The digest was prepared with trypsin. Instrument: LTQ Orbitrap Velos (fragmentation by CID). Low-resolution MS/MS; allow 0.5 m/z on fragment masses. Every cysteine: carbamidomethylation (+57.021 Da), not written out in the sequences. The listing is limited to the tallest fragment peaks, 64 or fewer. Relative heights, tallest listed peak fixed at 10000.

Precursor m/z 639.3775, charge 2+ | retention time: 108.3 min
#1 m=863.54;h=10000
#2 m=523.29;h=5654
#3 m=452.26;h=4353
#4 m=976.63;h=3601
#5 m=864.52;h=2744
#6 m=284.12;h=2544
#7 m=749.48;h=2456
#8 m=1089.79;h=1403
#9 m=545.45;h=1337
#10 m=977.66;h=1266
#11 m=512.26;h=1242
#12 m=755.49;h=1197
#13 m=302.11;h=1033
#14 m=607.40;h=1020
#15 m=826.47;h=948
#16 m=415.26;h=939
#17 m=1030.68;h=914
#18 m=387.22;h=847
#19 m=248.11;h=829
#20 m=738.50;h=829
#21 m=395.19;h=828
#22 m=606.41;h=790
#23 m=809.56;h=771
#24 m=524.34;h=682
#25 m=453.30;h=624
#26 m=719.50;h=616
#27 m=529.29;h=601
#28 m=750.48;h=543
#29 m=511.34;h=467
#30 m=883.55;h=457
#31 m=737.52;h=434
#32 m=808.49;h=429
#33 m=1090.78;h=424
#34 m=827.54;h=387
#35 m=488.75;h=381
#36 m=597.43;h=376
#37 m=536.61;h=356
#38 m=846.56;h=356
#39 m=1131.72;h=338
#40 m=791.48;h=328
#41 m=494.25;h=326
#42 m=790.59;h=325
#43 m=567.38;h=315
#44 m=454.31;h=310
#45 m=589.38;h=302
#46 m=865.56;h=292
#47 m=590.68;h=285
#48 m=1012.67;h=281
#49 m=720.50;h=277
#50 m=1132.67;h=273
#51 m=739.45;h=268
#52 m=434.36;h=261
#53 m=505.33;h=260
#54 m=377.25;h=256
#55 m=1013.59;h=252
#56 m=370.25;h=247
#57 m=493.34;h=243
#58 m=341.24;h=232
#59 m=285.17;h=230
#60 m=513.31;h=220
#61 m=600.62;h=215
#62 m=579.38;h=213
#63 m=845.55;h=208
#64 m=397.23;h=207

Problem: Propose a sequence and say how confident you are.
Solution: STLINLIAGFTK, 99%

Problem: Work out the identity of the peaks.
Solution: {"248.11": "y2", "284.12": "b3-H2O", "302.11": "b3", "377.25": "y3-H2O", "387.22": "a4", "395.19": "y3", "397.23": "b4-H2O", "415.26": "b4", "452.26": "y4", "453.30": "y4 isotope", "488.75": "y9(2+)", "505.33": "y5-H2O", "511.34": "b5-H2O", "512.26": "b5-NH3", "513.31": "b5-NH3 isotope", "523.29": "y5", "524.34": "y5 isotope", "529.29": "b5", "545.45": "y10(2+)", "737.52": "b7-H2O", "738.50": "b7-NH3", "739.45": "b7-NH3 isotope", "749.48": "y7", "750.48": "y7 isotope", "755.49": "b7", "808.49": "b8-H2O", "809.56": "b8-NH3", "826.47": "b8", "827.54": "b8 isotope", "845.55": "y8-H2O", "846.56": "y8-NH3", "863.54": "y8", "864.52": "y8 isotope", "883.55": "b9", "976.63": "y9", "977.66": "y9 isotope", "1012.67": "b10-H2O", "1030.68": "b10", "1089.79": "y10", "1090.78": "y10 isotope", "1131.72": "b11", "1132.67": "b11 isotope"}

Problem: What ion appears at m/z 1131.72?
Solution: The ion b11 gives the peak at m/z 1131.72; it corresponds to the first 11 residues (STLINLIAGFT), charge 1+.